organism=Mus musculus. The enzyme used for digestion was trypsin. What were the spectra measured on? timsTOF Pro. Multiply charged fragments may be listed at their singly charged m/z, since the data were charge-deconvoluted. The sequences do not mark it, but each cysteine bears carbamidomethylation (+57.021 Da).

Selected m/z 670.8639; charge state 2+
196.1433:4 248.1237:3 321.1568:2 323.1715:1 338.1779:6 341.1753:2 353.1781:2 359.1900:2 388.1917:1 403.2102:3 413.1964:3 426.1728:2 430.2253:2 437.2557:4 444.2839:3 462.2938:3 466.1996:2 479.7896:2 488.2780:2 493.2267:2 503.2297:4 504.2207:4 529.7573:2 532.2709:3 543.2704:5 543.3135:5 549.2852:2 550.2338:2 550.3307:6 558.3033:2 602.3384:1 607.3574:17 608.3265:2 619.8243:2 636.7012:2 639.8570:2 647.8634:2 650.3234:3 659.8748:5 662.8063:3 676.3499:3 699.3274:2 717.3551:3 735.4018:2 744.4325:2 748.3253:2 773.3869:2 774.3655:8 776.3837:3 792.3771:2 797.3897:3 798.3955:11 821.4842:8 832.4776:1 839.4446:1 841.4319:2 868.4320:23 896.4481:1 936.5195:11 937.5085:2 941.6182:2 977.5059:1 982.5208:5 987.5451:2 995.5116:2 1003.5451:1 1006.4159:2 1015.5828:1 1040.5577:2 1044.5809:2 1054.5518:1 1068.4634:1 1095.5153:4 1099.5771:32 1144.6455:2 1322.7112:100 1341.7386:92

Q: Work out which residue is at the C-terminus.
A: Residue: arginine (R).

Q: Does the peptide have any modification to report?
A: The answer is yes: hydroxyisobutyrylation on K5.

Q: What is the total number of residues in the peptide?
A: The peptide has 10 residues.

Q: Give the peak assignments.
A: 321.1568 y2-NH3, 338.1779 y2, 388.1917 b3-NH3, 437.2557 y3, 493.2267 internal YDK(hib), 550.3307 y4, 607.3574 y5, 717.3551 b5-NH3, 773.3869 b6-H2O, 774.3655 b6-NH3, 821.4842 y6, 936.5195 y7, 1003.5451 b8, 1099.5771 y8

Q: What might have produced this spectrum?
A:
#1 QLYDK(hib)GLVYR	very likely, 90%